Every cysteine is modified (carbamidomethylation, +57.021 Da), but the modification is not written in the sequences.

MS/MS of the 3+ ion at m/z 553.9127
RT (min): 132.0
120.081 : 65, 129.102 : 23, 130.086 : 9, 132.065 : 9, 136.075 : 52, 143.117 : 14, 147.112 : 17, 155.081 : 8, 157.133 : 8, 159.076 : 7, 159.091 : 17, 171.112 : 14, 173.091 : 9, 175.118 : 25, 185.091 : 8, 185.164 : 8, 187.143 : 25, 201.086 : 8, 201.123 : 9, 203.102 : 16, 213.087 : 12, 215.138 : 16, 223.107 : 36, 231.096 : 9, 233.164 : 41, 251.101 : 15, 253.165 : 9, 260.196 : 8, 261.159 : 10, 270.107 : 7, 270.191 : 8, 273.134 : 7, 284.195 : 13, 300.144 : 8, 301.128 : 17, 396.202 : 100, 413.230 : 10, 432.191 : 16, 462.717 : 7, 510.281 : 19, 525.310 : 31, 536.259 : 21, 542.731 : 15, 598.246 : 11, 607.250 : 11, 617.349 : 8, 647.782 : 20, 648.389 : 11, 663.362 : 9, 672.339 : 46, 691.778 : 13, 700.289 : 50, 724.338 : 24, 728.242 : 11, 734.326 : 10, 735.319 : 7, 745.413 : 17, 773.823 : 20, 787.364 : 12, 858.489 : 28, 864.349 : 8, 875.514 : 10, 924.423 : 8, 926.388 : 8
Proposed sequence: LFWECHDPTQGNR
How sure: 99%
Explained intensity: 31%
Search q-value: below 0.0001
Neutral mass: 1658.716 Da
Order not fixed by the main ion series: P8-N12
Fragment annotation:
120.081 : 65 [imm F], 129.102 : 23 [unassigned], 130.086 : 9 [unassigned], 132.065 : 9 [unassigned], 136.075 : 52 [unassigned], 143.117 : 14 [unassigned], 147.112 : 17 [unassigned], 155.081 : 8 [unassigned], 157.133 : 8 [unassigned], 159.076 : 7 [unassigned], 159.091 : 17 [imm W], 171.112 : 14 [unassigned], 173.091 : 9 [unassigned], 175.118 : 25 [y1], 185.091 : 8 [unassigned], 185.164 : 8 [unassigned], 187.143 : 25 [unassigned], 201.086 : 8 [unassigned], 201.123 : 9 [unassigned], 203.102 : 16 [unassigned], 213.087 : 12 [unassigned], 215.138 : 16 [unassigned], 223.107 : 36 [unassigned], 231.096 : 9 [unassigned], 233.164 : 41 [a2], 251.101 : 15 [unassigned], 253.165 : 9 [unassigned], 260.196 : 8 [unassigned], 261.159 : 10 [b2], 270.107 : 7 [unassigned], 270.191 : 8 [unassigned], 273.134 : 7 [unassigned], 284.195 : 13 [unassigned], 300.144 : 8 [unassigned], 301.128 : 17 [unassigned], 396.202 : 100 [unassigned], 413.230 : 10 [unassigned], 432.191 : 16 [unassigned], 462.717 : 7 [y8 2+], 510.281 : 19 [unassigned], 525.310 : 31 [unassigned], 536.259 : 21 [unassigned], 542.731 : 15 [y9 2+], 598.246 : 11 [y10-H2O 2+], 607.250 : 11 [y10 2+], 617.349 : 8 [unassigned], 647.782 : 20 [unassigned], 648.389 : 11 [unassigned], 663.362 : 9 [unassigned], 672.339 : 46 [y6], 691.778 : 13 [y11-NH3 2+], 700.289 : 50 [y11 2+], 724.338 : 24 [unassigned], 728.242 : 11 [unassigned], 734.326 : 10 [unassigned], 735.319 : 7 [unassigned], 745.413 : 17 [unassigned], 773.823 : 20 [y12 2+], 787.364 : 12 [y7], 858.489 : 28 [unassigned], 864.349 : 8 [unassigned], 875.514 : 10 [unassigned], 924.423 : 8 [y8], 926.388 : 8 [unassigned]

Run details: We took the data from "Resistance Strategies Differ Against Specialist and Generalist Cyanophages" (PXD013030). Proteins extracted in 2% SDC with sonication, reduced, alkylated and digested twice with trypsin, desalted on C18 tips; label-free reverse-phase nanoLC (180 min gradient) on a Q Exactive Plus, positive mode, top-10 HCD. The protein sample was treated with trypsin for digestion. Fragmentation type: HCD.